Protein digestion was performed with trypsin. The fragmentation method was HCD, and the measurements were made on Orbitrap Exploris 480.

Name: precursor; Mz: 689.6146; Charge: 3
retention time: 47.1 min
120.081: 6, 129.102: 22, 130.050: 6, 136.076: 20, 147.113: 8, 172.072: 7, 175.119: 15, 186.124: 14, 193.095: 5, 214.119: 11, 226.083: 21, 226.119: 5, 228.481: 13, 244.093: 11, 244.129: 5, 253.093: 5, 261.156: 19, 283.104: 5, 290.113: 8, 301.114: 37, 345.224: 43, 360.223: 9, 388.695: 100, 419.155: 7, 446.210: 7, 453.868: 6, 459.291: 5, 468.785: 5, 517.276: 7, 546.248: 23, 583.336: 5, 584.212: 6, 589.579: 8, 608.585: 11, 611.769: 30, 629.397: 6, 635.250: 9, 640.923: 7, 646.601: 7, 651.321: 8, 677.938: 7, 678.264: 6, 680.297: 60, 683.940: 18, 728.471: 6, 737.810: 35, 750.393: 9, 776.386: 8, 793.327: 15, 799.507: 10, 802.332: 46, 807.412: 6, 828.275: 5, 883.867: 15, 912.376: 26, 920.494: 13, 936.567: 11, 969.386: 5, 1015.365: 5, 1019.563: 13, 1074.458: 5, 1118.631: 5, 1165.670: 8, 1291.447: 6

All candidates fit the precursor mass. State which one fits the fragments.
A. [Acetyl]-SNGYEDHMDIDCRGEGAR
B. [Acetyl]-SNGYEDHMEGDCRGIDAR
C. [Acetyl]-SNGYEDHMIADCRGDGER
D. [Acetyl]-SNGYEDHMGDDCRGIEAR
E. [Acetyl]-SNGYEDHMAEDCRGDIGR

Candidate E.

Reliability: high
Fragment assignments:
b1: 130.050
immonium Y: 136.076
NG internal: 172.072
y1: 175.119
b2-H2O: 226.083
b2: 244.093
DH internal: 253.093
b3-H2O: 283.104
b3: 301.114
y3: 345.224
y7²⁺: 388.695
y8²⁺: 446.210
y5: 517.276
y10²⁺: 546.248
y15³⁺: 589.579
y16³⁺: 608.585
y11²⁺: 611.769
y17³⁺: 646.601
y12²⁺: 680.297
precursor-NH3³⁺: 683.940
y13²⁺: 737.810
y7: 776.386
y14-H2O²⁺: 793.327
y14²⁺: 802.332
b7-NH3: 828.275
y15²⁺: 883.867
y16²⁺: 912.376
y17²⁺: 969.386
y10-NH3: 1074.458
b11: 1291.447